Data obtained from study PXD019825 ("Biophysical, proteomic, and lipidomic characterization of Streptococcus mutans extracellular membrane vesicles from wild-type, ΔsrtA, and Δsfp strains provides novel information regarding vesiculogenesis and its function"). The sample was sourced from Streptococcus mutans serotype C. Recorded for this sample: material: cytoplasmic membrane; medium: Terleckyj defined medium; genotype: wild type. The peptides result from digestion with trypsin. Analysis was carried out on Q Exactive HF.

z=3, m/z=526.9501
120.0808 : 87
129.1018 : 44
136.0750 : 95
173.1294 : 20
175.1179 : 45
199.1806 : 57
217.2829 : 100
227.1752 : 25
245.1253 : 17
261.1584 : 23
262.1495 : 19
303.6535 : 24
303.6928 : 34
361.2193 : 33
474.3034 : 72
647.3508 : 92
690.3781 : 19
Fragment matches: 120.0808 (immonium F), 175.1179 (y1), 199.1806 (a2), 227.1752 (b2), 245.1253 (y2-NH3), 261.1584 (internal LF), 262.1495 (y2), 361.2193 (y3), 474.3034 (y4), 690.3781 (y6)
Peptide: ILFLDATDSELVSR
Confidence in the match: 90%
Chemical formula: C70H115N17O24
Calculated mass: 1577.8301 Da
Matched intensity: 49%
Bonds covered: 6 of 13
From protein: Nucleotide-binding protein SMU_1306c (SMU_1306c, Q8DTM7)
Residues: 90-103
Order taken from the database: F3-D8, S9-E10